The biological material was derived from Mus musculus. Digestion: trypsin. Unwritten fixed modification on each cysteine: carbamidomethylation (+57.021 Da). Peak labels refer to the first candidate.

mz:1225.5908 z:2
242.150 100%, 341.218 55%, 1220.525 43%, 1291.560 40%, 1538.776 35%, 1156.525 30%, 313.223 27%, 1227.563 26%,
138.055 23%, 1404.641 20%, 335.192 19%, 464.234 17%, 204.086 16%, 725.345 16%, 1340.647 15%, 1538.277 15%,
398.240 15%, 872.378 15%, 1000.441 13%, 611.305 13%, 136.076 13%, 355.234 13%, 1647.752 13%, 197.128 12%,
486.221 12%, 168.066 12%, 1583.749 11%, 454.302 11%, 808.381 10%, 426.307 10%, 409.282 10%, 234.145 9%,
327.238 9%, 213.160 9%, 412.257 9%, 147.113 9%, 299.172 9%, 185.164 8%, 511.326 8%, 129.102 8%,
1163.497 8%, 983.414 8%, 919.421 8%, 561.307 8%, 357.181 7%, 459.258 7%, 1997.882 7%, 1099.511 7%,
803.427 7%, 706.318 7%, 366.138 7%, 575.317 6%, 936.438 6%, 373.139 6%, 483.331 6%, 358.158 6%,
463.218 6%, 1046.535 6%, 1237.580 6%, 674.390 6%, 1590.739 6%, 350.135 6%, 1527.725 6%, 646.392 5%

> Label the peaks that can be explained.
y1 = 147.11, y2 = 234.15, y3 = 335.19, y4 = 464.23, y5 = 611.31, y6 = 725.35, y7 = 872.38, y8 = 1000.44, y9 = 1163.50, y10 = 1220.53, y11 = 1291.56, y12 = 1404.64, y13 = 1590.74, y14 = 1647.75, b3 = 242.15, b4 = 341.22, b5 = 454.30, b6 = 511.33, b7 = 674.39, b8 = 803.43, b10 = 1046.54, y1-H2O = 129.10, y7-CH4SO = 808.38, y8-CH4SO = 936.44, y8-NH3 = 983.41, y9-CH4SO = 1099.51, y10-CH4SO = 1156.53, y11-CH4SO = 1227.56, y12-CH4SO = 1340.65, y14-CH4SO = 1583.75, a4 = 313.22, a5 = 426.31, a6 = 483.33, a7 = 646.39, LV-CO internal = 185.16, LV internal = 213.16, GYE internal = 350.14, LGYE internal = 463.22, Y immonium = 136.08

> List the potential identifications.
1) GALVLGYEGWLAGYQM(+15.99)NFETSK (almost certain)